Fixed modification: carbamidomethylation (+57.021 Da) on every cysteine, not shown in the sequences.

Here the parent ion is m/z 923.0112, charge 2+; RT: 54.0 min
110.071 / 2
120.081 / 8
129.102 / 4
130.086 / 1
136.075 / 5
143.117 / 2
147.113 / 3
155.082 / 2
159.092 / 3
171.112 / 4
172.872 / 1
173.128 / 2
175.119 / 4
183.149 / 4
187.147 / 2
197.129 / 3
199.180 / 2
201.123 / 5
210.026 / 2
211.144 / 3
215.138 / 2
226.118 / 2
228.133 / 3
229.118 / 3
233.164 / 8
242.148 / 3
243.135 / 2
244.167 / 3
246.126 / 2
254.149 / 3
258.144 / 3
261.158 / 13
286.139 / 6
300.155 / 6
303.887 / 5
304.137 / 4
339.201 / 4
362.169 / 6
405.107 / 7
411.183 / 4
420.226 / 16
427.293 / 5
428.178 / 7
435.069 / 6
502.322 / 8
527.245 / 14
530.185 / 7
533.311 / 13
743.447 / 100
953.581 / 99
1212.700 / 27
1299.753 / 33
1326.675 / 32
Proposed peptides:
1. LFVDASGTTPLPLICIK (99%)
Formula: C85H141N19O24S
Theoretical neutral mass: 1844.0118 Da
Mass error: -2.1 ppm
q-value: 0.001
Peak identities:
120.081	F immonium
129.102	y1-H2O
130.086	y1-NH3
147.113	y1
183.149	internal PL-CO
211.144	internal PL
233.164	a2
261.158	b2
286.139	internal VDA
300.155	internal TTP
362.169	internal FVD
420.226	y3
533.311	y4
743.447	y6
953.581	y8
1212.700	y11

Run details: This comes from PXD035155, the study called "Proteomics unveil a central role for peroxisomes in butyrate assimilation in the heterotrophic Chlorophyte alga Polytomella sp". The sample comes from Polytomella sp. SAG 198.80. The sample: strain: SAG 198.80; material: cells; medium: HBP medium with butyrate (1 gC/L); time: exponential growth phase. The proteins underwent trypsin digestion. The instrument used was Q Exactive HF.